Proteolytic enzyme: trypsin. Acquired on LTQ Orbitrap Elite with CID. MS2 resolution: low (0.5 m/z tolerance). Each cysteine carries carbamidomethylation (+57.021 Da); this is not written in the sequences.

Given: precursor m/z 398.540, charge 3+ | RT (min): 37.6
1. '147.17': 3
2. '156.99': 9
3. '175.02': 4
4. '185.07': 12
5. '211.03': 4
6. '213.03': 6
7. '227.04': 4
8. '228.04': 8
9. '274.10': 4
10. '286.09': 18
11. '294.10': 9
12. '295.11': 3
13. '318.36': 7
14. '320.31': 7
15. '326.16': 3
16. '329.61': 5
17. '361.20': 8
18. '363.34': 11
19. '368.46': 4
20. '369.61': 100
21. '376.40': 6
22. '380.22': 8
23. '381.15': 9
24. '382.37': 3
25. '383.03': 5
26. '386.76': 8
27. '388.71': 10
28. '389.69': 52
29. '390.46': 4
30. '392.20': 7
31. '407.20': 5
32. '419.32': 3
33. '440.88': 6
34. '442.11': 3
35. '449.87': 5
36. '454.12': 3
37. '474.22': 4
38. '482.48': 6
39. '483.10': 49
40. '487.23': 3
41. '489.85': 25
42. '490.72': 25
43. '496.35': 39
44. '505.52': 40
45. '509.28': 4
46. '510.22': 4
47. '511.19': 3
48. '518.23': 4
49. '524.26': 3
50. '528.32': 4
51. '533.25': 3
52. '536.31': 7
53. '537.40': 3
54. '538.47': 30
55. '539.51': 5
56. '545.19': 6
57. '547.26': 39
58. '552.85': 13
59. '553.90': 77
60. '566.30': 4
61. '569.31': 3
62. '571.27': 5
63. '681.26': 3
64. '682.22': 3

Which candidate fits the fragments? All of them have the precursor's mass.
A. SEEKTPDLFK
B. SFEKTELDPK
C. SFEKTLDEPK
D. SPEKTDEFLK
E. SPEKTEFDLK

Select D (SPEKTDEFLK).

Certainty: 0.99
Matched peaks: 369.61 is y9³⁺; 553.90 is y9²⁺; 505.52 is y8²⁺; 286.09 is a3; 185.07 is b2; 156.99 is a2; 536.31 is y4; 407.20 is y3; 537.40 is y4 M+1; 147.17 is y1